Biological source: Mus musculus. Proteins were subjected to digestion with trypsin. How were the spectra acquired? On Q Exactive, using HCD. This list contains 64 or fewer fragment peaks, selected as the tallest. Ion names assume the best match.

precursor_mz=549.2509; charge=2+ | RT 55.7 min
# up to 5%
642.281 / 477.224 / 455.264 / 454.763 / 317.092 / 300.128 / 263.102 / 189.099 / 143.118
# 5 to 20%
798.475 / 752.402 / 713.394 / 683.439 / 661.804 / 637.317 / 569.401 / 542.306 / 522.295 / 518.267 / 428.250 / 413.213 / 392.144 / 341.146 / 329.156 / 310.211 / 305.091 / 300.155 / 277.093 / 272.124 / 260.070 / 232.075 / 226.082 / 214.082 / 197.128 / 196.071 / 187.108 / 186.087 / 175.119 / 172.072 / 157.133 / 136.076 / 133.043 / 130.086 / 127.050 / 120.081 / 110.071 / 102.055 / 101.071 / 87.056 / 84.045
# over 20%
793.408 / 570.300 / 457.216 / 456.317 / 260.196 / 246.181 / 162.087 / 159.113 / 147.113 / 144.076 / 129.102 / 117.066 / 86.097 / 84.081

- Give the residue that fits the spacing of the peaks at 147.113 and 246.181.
  The separation is 99.068, consistent with valine (V) at residue mass 99.068.

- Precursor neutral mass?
  First m/z − 1.00728, then × 2: 1096.487 Da.

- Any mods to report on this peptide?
  Yes, list carbamidomethylation on the N-terminus and carbamidomethylation on C2.

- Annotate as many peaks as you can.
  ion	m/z
y1 +K	147.113
y2 +V	246.181
y4 +FE	522.295
y5 +D	637.317
y7 +GV	793.408
y8^2 +C[Carbamidomethyl]	477.224
b2 +[Carbamidomethyl]-SC[Carbamidomethyl]	305.091
y1-H2O	129.102
y1-NH3	130.086
a1	117.066
a2	277.093
GVD internal	272.124
DFE internal	392.144
imm E-H2O	84.045
imm K-NH3	84.081
imm E	102.055
imm F	120.081
imm C(cam)	133.043

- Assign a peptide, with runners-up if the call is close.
  [Carbamidomethyl]-SC[Carbamidomethyl]GVDFEVK, very likely, 85%

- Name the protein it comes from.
  S-arrestin (Sag, P20443), residues 143 to 151.

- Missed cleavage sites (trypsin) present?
  There are none.